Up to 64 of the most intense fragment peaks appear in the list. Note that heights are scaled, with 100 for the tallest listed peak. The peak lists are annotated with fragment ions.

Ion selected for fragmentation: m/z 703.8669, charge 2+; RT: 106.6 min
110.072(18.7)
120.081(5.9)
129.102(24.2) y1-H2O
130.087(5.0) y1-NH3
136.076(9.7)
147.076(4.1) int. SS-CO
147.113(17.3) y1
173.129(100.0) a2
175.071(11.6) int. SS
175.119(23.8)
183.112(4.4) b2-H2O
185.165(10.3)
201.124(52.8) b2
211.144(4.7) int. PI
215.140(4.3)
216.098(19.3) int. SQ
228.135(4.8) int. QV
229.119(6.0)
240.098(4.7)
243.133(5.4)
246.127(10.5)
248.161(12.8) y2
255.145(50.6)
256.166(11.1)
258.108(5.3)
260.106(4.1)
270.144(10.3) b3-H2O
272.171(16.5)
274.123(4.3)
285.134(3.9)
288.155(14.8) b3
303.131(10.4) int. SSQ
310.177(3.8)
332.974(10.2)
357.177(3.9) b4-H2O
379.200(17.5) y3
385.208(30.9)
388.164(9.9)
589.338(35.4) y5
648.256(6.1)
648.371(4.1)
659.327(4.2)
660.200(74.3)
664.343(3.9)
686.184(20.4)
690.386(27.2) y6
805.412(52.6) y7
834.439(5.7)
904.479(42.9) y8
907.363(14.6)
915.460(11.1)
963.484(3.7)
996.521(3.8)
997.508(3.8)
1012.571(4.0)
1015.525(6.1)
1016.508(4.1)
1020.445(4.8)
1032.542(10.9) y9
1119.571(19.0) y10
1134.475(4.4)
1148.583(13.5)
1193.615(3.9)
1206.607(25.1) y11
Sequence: SLSSQVDTPIMTK
Probability correct: 99%
Not ruled out: n/a
Modifications: none; Molecular formula: C59H103N15O22S; Monoisotopic mass: 1405.7123 Da; Bond coverage: 10 of 12; Neutral mass: 1405.719 Da; Order not fixed by the main ion series: S1-L2, P9-I10

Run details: Sample: Homo sapiens. Sample details: strain: HEK293T; material: cells; method: Q Exactive, data-dependent MS/MS. Digestion enzyme: trypsin. Which fragmentation method? HCD.